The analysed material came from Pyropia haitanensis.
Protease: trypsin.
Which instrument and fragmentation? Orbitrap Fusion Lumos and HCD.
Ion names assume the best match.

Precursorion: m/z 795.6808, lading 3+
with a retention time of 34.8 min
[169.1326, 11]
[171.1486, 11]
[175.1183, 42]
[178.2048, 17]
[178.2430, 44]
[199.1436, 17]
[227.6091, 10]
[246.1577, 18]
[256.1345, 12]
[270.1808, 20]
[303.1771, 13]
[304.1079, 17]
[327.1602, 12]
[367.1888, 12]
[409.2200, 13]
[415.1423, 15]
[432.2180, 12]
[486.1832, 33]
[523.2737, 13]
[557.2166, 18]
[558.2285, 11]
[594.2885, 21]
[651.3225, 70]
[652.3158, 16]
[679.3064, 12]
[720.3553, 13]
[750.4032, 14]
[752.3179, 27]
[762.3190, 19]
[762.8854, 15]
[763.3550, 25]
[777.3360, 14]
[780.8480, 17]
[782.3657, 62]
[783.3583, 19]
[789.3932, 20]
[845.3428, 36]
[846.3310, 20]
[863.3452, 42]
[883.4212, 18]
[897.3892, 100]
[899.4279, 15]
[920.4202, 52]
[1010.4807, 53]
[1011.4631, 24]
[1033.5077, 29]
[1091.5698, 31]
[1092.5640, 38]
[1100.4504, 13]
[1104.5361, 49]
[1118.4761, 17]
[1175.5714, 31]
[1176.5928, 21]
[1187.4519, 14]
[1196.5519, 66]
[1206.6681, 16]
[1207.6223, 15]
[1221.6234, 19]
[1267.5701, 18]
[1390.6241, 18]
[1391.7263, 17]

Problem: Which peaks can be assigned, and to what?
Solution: y1+ = 175.1183; y2+ = 246.1577; y3+ = 409.2200; y5+ = 594.2885; y6+ = 651.3225; y7+ = 782.3657; b8+ = 863.3452; y8+ = 897.3892; y9+ = 1010.4807; b11-H2O+ = 1100.4504; b11+ = 1118.4761; y11+ = 1196.5519; y12+ = 1267.5701

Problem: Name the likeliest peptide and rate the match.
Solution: SFHDGSMTPSAAGELDMGANYAR
Est. probability: 99%